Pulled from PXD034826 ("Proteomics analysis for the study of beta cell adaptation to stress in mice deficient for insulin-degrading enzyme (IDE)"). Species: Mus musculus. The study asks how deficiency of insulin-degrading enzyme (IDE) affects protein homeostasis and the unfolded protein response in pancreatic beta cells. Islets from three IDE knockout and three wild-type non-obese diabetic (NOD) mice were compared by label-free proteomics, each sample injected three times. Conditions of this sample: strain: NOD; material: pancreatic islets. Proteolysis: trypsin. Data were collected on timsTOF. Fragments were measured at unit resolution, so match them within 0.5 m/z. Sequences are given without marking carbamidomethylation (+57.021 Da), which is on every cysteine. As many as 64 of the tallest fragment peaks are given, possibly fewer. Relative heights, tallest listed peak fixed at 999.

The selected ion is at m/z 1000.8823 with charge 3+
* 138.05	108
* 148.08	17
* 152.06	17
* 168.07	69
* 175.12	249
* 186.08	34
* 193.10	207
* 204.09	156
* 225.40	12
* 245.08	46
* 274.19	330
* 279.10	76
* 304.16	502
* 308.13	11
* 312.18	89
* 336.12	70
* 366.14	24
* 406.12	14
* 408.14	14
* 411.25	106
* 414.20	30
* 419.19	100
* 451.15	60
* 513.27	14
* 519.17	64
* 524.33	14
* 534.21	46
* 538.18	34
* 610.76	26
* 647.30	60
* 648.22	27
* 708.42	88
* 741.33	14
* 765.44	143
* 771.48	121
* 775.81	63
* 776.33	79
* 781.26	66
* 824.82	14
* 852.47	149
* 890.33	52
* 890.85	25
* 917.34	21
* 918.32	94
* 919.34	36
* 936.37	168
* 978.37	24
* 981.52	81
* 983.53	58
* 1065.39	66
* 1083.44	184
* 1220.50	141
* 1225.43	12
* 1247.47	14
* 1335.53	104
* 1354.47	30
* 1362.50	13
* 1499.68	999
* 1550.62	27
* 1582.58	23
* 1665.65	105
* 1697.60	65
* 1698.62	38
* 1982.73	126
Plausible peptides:
  EEPGFLTGLKIPAPWAAGKTVETVHPVR (prob. 0.98)
Elemental formula: C139H218N36O38; Precursor mass error: +0.6 ppm; Backbone bonds with an ion: 11 of 27; Source protein: HECT domain E3 ubiquitin protein ligase 4 (Hectd4, E9Q2E4); Observed mass: 2999.625 Da
Peak labels: 138.05: y2^2+, 175.12: y1, 186.08: y3^2+, 274.19: y2, 304.16: y5^2+, 419.19: y7^2+, 519.17: y9^2+, 647.30: y12^2+, 708.42: y6, 765.44: b22^3+, 776.33: y14^2+, 890.33: b17^2+, 918.32: b18^2+ or y8-H2O, 936.37: y8, 1550.62: y14